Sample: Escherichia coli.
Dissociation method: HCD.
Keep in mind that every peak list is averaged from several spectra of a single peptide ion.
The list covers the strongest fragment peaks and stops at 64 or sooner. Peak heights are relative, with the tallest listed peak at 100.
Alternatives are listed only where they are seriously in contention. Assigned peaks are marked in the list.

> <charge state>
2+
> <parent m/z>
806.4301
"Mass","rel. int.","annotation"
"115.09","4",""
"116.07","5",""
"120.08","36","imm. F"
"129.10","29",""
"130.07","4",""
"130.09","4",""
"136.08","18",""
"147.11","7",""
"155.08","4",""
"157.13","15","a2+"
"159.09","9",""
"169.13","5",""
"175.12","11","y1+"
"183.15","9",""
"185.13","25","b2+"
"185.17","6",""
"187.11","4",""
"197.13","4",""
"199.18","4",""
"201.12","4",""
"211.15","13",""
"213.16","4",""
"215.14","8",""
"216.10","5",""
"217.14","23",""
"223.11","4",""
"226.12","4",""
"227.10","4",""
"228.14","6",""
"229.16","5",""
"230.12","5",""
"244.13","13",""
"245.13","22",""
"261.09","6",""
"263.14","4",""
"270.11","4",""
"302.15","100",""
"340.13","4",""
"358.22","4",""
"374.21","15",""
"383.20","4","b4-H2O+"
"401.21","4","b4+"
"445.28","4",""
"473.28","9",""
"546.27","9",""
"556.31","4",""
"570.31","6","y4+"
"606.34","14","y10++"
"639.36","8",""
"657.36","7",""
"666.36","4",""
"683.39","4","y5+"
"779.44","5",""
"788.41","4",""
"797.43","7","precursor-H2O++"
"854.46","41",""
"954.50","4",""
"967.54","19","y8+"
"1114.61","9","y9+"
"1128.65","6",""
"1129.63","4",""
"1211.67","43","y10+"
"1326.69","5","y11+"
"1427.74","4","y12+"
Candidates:
  IATDPFVGN(me)LTFFR: 99%
Modified residues: methylation on N9 | Molecular formula: C77H114N18O20 | Monoisotopic mass: 1610.8457 Da | Cleavages seen: 8 of 13 | Protein's organism: Escherichia coli | Order not shown by the fragments: I1-A2, V7-N9, T11-F13